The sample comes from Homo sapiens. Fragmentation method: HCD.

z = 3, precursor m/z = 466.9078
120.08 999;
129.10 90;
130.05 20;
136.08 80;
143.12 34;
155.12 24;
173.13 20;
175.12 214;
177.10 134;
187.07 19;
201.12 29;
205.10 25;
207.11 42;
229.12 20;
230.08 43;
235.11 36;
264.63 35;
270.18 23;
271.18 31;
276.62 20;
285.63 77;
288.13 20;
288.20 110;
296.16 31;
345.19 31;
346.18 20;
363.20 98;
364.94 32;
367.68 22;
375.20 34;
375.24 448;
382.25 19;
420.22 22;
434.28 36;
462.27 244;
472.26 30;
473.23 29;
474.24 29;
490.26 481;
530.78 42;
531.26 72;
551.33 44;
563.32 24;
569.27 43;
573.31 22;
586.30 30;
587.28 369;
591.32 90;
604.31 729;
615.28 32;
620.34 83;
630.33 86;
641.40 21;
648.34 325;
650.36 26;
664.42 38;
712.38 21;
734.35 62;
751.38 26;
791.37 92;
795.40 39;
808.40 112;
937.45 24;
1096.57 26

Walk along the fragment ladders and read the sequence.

The neutral mass of the precursor (m/z 466.9078, 3+) is 1397.702 Da.

The y ions, taken from the C-terminus, build up from water plus a proton (19.018):
y1 175.12: +156.10 = R
y2 288.20: +113.08 = L/I
y3 375.24: +87.04 = S
y4 490.26: +115.02 = D
y5 604.31: +114.05 = N
y6 751.38: +147.07 = F
y7 808.40: +57.02 = G
y8 937.45: +129.05 = E
From: last y ion; to: whole peptide (MH+); difference: 461.26 = a gap (residues unknown)

b ladder, read from the N-terminal end, beginning with a proton (1.007):
b ion 363.20: +362.19 = a gap (residues unknown)
b ion 462.27: +99.07 = V
b ion 591.32: +129.05 = E
b ion 648.34: +57.02 = G
b ion 795.40: +147.06 = F

Sequence with mass gaps: [362.19 Da]VEGFNDSLR. Each L may be isoleucine.

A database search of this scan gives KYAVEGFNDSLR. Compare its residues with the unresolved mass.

362.19: KYA, 362.195 by calculation
Calculated mass 1397.694 Da; observed 1397.702 Da.

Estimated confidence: 0.99
Assigned peaks: 175.12 y1, 288.20 y2, 375.24 y3, 490.26 y4, 604.31 y5, 751.38 y6, 808.40 y7, 937.45 y8, 363.20 b3, 462.27 b4, 591.32 b5, 296.16 b5^2+, 648.34 b6, 795.40 b7, 271.18 y2-17, 472.26 y4-18, 473.23 y4-17, 586.30 y5-18, 587.28 y5-17, 734.35 y6-17, 367.68 y6-17^2+, 791.37 y7-17, 345.19 b3-18, 346.18 b3-17, 630.33 b6-18, 434.28 a4, 563.32 a5, 620.34 a6, 173.13 internal SL-28, 177.10 internal GF-28, 187.07 internal EG, 201.12 internal SL, 205.10 internal GF, 207.11 internal YA-28, 229.12 internal VE, 230.08 internal ND, 235.11 internal YA, 120.08 imm. F, 136.08 imm. Y